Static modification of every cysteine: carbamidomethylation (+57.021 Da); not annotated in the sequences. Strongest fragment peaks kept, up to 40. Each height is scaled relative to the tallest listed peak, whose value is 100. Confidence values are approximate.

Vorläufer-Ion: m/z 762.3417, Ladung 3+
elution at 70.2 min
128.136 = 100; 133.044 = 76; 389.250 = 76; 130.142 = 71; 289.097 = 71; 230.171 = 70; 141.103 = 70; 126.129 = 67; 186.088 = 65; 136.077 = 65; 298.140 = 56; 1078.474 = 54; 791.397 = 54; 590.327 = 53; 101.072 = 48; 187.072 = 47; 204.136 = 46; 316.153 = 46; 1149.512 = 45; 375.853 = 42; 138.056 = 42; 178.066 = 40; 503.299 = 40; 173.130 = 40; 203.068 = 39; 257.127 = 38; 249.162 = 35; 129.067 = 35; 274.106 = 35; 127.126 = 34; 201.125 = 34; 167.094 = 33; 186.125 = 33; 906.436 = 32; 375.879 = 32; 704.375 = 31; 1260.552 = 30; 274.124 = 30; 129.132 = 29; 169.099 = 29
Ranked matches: {"LSDAGQYLCQAGDDSNSNKKN": 0.99}
Modifications: only the fixed ones | Chemical formula: C91H145N29O38S | Cleavages seen: 10 of 20 | From protein: Polymeric immunoglobulin receptor (PIGR, P01833) | Location: 212-232 | Residues whose order the peaks leave open: L1-S2, A4-Q10, G12-D13, K19-N21
Assigned peaks:
- imm Q, 101.072
- imm C(cam), 133.044
- imm Y, 136.077
- a2, 173.130
- b2, 201.125
- AGQ internal, 257.127
- SDA internal, 274.106
- b3-H2O, 298.140
- b3, 316.153
- y3, 389.250
- y4, 503.299
- y5, 590.327
- y6, 704.375
- y7, 791.397
- y8, 906.436
- y10, 1078.474
- y11, 1149.512
- y12-NH3, 1260.552

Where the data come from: The origin of the sample is Homo sapiens. Experimental condition: material: induced sputum supernatant. The fragmentation method was HCD.